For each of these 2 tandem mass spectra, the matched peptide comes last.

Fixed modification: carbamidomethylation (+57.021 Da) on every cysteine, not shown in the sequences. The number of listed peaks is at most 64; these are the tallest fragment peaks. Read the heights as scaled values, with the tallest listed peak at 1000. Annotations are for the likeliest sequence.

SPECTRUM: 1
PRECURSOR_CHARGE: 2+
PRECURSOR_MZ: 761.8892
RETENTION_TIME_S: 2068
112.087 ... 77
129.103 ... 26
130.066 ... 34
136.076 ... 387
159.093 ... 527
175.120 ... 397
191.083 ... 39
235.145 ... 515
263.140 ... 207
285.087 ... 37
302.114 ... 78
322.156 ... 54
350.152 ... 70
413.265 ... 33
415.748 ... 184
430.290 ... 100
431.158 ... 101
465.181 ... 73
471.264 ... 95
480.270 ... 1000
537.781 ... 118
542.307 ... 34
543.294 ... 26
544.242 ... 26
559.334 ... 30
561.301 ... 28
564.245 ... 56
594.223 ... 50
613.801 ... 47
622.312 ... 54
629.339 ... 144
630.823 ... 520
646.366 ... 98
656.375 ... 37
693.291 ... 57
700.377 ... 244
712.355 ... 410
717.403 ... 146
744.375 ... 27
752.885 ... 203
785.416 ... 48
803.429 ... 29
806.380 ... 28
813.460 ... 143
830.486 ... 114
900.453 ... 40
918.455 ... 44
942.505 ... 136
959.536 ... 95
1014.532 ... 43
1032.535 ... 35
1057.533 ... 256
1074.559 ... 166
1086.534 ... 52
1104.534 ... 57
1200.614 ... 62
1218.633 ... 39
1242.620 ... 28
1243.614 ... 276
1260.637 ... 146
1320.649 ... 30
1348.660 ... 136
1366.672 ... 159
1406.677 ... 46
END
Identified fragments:
| m/z | ion |
|---|---|
| 175.120 | y1 +R |
| 430.290 | y3 +VR |
| 559.334 | y4 +E |
| 646.366 | y5 +S |
| 717.403 | y6 +A |
| 830.486 | y7 +L |
| 415.748 | y7++ |
| 959.536 | y8 +E |
| 480.270 | y8++ |
| 1074.559 | y9 +D |
| 537.781 | y9++ |
| 1260.637 | y10 +W |
| 630.823 | y10++ |
| 712.355 | y11++ +Y |
| 263.140 | b2 +VY |
| 564.245 | b4 +WD |
| 693.291 | b5 +E |
| 806.380 | b6 +L |
| 1348.660 | b11 |
| 413.265 | y3-NH3 |
| 542.307 | y4-NH3 |
| 629.339 | y5-NH3 |
| 700.377 | y6-NH3 |
| 813.460 | y7-NH3 |
| 942.505 | y8-NH3 |
| 471.264 | y8-H2O++ |
| 1057.533 | y9-NH3 |
| 1242.620 | y10-H2O |
| 1243.614 | y10-NH3 |
| 622.312 | y10-NH3++ |
| 1406.677 | y11-NH3 |
| 235.145 | a2 |
| 752.885 | parent-H2O++ |
| 302.114 | int WD |
| 322.156 | int YW-CO |
| 350.152 | int YW |
| 431.158 | int WDE |
| 465.181 | int YWD |
| 544.242 | int WDEL |
| 594.223 | int YWDE |
| 112.087 | Imm-R-NH3 |
| 136.076 | Imm-Y |
| 159.093 | Imm-W |
Suggested sequence: VYWDELASEVRR [0.99]
Protein: Triacylglycerol hydrolase DDHD2 (DDHD2, O94830); Organism: Homo sapiens; Peptide ends: one end was not made by the enzyme

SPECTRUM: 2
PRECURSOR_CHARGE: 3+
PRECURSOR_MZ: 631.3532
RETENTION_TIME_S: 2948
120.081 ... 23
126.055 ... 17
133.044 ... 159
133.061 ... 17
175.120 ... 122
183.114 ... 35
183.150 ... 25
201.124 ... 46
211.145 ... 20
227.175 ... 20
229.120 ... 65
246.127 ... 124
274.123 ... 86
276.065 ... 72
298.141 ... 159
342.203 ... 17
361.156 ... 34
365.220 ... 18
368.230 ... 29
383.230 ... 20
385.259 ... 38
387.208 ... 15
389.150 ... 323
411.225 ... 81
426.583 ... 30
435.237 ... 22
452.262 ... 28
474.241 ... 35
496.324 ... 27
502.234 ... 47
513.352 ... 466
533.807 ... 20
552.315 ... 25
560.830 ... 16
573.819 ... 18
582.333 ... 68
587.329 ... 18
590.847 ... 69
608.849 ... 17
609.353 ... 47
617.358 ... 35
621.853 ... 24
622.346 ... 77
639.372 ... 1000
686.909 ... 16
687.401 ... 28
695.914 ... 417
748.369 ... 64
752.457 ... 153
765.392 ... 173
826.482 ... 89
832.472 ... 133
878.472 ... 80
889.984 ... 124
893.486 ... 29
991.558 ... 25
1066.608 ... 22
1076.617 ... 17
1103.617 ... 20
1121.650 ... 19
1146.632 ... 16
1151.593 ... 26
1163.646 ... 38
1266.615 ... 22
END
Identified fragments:
| m/z | ion |
|---|---|
| 175.120 | y1 +R |
| 385.259 | y3 +PL |
| 513.352 | y4 +K |
| 365.220 | y6++ +TD |
| 826.482 | y7 +P |
| 590.847 | y10++ +PTR |
| 639.372 | y11++ +P |
| 695.914 | y12++ +L |
| 752.457 | y13++ +I |
| 832.472 | y14++ +C |
| 889.984 | y15++ +D |
| 229.120 | b2 +LD |
| 389.150 | b3 +C |
| 502.234 | b4 +I |
| 368.230 | y3-NH3 |
| 496.324 | y4-NH3 |
| 1066.608 | y9-NH3 |
| 533.807 | y9-NH3++ |
| 582.333 | y10-NH3++ |
| 686.909 | y12-H2O++ |
| 687.401 | y12-NH3++ |
| 201.124 | a2 |
| 361.156 | a3 |
| 474.241 | a4 |
| 183.150 | int LP-CO |
| 211.145 | int LP |
| 227.175 | int IL |
| 246.127 | int CI-CO |
| 274.123 | int CI |
| 276.065 | int DC |
| 387.208 | int CIL |
| 452.262 | int PPTR |
| 133.044 | Imm-C(cam) |
Suggested sequence: LDCILPPTRPTDKPLR [0.99]
Peptide ends: one end was not made by the enzyme

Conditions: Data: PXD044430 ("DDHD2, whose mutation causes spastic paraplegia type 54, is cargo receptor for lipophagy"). Sample: Homo sapiens. 293T cells transfected with FLAG-DDHD2, treated 24 h with oleic acid, lysed in NP-40; anti-FLAG immunoprecipitation, FLAG peptide elution; LC-MS/MS on Orbitrap Fusion Lumos. Recorded for this sample: strain: 293T; material: cell lysate; genotype: FLAG-DDHD2 overexpression; treatment: oleic acid; extract: anti-FLAG immunoprecipitation. The enzyme used for digestion was trypsin. Which instrument and fragmentation? Orbitrap Fusion Lumos and HCD.